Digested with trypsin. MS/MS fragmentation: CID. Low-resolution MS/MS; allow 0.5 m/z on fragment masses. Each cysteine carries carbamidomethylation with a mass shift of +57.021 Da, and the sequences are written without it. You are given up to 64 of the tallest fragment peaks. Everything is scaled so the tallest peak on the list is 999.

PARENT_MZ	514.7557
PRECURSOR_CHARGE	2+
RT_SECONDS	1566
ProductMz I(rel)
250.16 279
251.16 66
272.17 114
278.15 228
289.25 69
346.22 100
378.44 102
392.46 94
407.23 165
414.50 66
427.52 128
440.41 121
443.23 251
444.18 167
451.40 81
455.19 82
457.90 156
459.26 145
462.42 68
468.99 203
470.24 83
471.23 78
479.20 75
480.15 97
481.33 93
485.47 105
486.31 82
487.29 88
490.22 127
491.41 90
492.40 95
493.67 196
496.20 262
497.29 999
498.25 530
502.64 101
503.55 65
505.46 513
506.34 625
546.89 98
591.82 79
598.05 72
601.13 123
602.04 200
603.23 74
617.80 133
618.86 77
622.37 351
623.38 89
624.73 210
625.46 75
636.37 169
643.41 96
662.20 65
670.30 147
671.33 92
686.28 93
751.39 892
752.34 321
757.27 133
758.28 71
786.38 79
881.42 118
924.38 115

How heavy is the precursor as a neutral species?
Mass (neutral) 1027.497 Da, computed as (m/z − 1.00728) × 2.

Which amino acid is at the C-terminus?
Lysine [K].

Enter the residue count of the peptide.
A total of 8 residues.

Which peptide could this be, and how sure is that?
1. NYEYLQAK 0.99

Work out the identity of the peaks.
m/z 751.39: y6
m/z 505.46: p-H2O²⁺
m/z 622.37: y5
m/z 752.34: y6 isotope
m/z 250.16: a2
m/z 278.15: b2
m/z 407.23: b3
m/z 457.90: y7²⁺
m/z 459.26: y4
m/z 346.22: y3
m/z 623.38: y5 isotope

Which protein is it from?
Proteasome subunit beta (CHLRE_10g424400v5, A8ICB3), residues 222 to 229.

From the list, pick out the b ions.
b2 and b3.